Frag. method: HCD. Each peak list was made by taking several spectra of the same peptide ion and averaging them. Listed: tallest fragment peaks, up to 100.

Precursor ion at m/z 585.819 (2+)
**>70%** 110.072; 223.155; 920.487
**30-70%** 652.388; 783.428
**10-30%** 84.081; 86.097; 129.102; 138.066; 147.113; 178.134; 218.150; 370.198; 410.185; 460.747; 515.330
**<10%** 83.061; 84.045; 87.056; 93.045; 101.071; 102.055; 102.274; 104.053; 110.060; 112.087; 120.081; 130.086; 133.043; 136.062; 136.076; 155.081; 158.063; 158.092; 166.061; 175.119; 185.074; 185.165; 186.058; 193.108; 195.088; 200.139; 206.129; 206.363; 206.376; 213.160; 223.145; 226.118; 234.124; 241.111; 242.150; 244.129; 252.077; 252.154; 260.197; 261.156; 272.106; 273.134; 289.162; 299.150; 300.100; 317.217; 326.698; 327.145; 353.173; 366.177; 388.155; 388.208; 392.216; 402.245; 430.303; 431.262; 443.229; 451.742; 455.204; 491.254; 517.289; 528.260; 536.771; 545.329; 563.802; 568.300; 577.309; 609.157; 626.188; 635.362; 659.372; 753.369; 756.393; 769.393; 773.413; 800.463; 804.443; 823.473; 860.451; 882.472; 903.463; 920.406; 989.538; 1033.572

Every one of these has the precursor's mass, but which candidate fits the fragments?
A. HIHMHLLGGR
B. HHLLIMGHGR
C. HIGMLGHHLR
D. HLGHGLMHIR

A, peptide HIHMHLLGGR. Looking at matched b and y ions, we get 15 for A, 6 for B, 5 for C and 5 for D.

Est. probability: 0.99
Fragment matches: 86.097 (immonium L/I); 104.053 (immonium M); 110.072 (immonium H); 112.087 (immonium R-NH3); 158.092 (y1-NH3); 175.119 (y1); 223.155 (a2); 289.162 (y3); 326.698 (y6^2); 370.198 (b3-H2O); 388.208 (b3); 392.216 (y7^2); 402.245 (y4); 460.747 (y8^2); 515.330 (y5); 517.289 (y9^2); 577.309 (prec-NH3^2); 635.362 (y6-NH3); 652.388 (y6); 769.393 (b6); 783.428 (y7); 882.472 (b7); 903.463 (y8-NH3); 920.487 (y8); 1033.572 (y9)